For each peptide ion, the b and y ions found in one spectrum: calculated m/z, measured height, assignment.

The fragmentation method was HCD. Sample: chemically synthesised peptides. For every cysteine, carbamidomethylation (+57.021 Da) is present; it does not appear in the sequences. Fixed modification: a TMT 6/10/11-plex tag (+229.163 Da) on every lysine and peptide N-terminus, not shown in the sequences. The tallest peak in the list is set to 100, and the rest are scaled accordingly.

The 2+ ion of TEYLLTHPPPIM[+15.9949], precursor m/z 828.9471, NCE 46
166.053	10	y1
279.137	6	y2
331.218	15	b1
376.190	11	y3
460.260	70	b2
473.243	27	y4
570.296	5	y5
623.324	100	b3
736.408	80	b4
849.492	35	b5
950.540	10	b6

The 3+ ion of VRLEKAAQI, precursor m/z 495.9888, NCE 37
132.102	69	y1
243.174	56	b2^2
260.160	31	y2
329.239	25	b1
331.198	6	y3
364.237	56	b4^2
380.250	8	y5^2
485.340	8	b2
542.866	17	b5^2
578.384	50	b6^2
579.364	14	y8^2
613.903	100	b7^2
677.932	50	b8^2
727.466	19	b4
759.493	19	y5
888.535	11	y6
1001.619	14	y7

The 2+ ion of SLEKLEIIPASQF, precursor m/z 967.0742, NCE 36
166.086	2	y1
294.145	3	y2
317.202	4	b1
381.177	5	y3
430.286	3	b2
549.267	22	y5
559.329	6	b3
579.860	100	b6^2
636.402	82	b7^2
662.351	2	y6
692.944	62	b8^2
741.471	5	b9^2
776.989	8	b10^2
820.505	3	b11^2
916.587	9	b4
1029.671	8	b5
1158.714	31	b6
1271.797	22	b7
1384.882	13	b8

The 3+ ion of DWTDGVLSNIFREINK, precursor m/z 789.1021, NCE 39
345.197	69	b1
376.276	38	y1
444.777	4	y5^2
490.319	28	y2
518.311	4	y6^2
531.276	18	b2
574.853	3	y7^2
603.403	21	y3
631.875	7	y8^2
632.324	12	b3
675.391	10	y9^2
731.933	10	y10^2
732.445	27	y4
747.351	63	b4
781.467	4	y11^2
804.373	24	b5
809.978	100	y12^2
867.491	11	y13^2
903.441	35	b6
918.015	14	y14^2
1011.055	30	y15^2
1035.615	8	y6
1217.600	10	b9
1462.858	6	y10

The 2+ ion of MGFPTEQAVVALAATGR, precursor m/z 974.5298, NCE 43
175.119	21	y1
232.140	9	y2
361.211	52	b1
404.225	10	y4
418.232	100	b2
475.262	13	y5
565.301	64	b3
588.346	8	y6
659.383	16	y7
662.353	2	b4
758.452	12	y8
763.401	12	b5
857.520	10	y9
892.444	20	b6
928.557	11	y10
1020.502	14	b7
1056.616	18	y11
1091.539	16	b8
1185.659	8	y12
1190.608	10	b9
1286.706	6	y13
1289.676	4	b10
1360.713	2	b11
1383.759	32	y14
1530.828	3	y15
1544.834	2	b13
1587.849	8	y16

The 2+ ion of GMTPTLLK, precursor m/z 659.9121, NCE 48
287.192	100	b1
376.276	60	y1
418.232	80	b2
489.360	24	y2
519.280	44	b3
602.444	10	y3
616.333	1	b4
703.492	4	y4
717.380	15	b5
800.544	10	y5
830.464	4	b6
943.548	1	b7

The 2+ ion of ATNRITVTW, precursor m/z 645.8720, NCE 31
205.097	40	y1
301.207	19	b1
306.145	76	y2
336.703	30	b4^2
393.245	9	b5^2
402.255	19	b2
443.769	25	b6^2
493.303	38	b7^2
516.298	10	b3
543.827	100	b8^2
672.399	8	b4
775.446	7	y6
886.531	11	b6
889.489	11	y7
985.599	23	b7
990.537	33	y8
1086.647	14	b8

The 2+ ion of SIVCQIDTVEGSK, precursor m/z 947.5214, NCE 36
317.202	81	b1
376.276	52	y1
430.286	100	b2
463.308	19	y2
520.329	68	y3
529.355	65	b3
649.372	47	y4
689.385	38	b4
748.440	19	y5
817.444	47	b5
849.488	47	y6
930.528	25	b6
964.515	39	y7
1045.555	49	b7
1077.599	19	y8
1146.603	18	b8
1205.657	11	y9
1245.671	10	b9
1365.688	22	y10
1374.714	10	b10
1464.757	15	y11
1518.767	2	b12
1577.841	3	y12

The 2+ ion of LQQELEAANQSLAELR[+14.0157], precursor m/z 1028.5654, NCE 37
189.135	84	y1
302.219	91	y2
343.254	100	b1
431.261	8	y3
471.313	79	b2
502.298	11	y4
599.371	42	b3
615.382	8	y5
702.414	12	y6
728.414	78	b4
830.473	8	y7
841.498	36	b5
944.516	14	y8
970.541	55	b6
1015.553	21	y9
1041.578	39	b7
1086.590	38	y10
1112.615	30	b8
1215.633	23	y11
1226.658	15	b9
1328.717	23	y12
1354.716	6	b10
1441.748	6	b11
1457.759	16	y13
1554.833	3	b12
1585.818	16	y14
1625.870	3	b13
1713.877	16	y15
1754.912	4	b14
1867.996	2	b15

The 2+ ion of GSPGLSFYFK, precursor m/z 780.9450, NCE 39
287.192	47	b1
374.224	100	b2
376.276	67	y1
471.276	2	b3
523.344	48	y2
528.298	23	b4
594.337	2	y8^2
641.382	23	b5
686.407	31	y3
728.414	25	b6
833.476	16	y4
875.482	18	b7
920.508	23	y5
1033.592	6	y6
1038.546	16	b8
1090.613	5	y7
1185.614	8	b9
1187.666	28	y8
1274.698	5	y9

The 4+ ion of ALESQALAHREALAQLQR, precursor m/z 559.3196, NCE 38
175.119	28	y1
301.207	23	b1
303.178	7	y2
414.291	55	b2
416.262	15	y3
469.272	3	y12^3
492.951	2	y13^3
502.946	5	b12^3
542.815	10	y9^2
543.334	82	b3
544.320	37	y4
611.344	46	y10^2
615.357	22	y5
630.366	33	b4
646.863	100	y11^2
703.405	74	y12^2
718.396	3	b11^2
728.441	6	y6
738.923	86	y13^2
753.915	7	b12^2
758.425	26	b5
799.478	7	y7
802.953	9	y14^2
810.457	5	b13^2
829.462	26	b6
845.976	3	b14^2
846.469	9	y15^2
928.521	9	y8

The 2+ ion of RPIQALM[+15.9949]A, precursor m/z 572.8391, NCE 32
237.090	32	y2
350.174	7	y3
362.737	12	b4^2
386.271	16	b1
398.256	41	b5^2
454.798	100	b6^2
528.315	82	b7^2
724.467	7	b4
795.504	20	b5
908.588	29	b6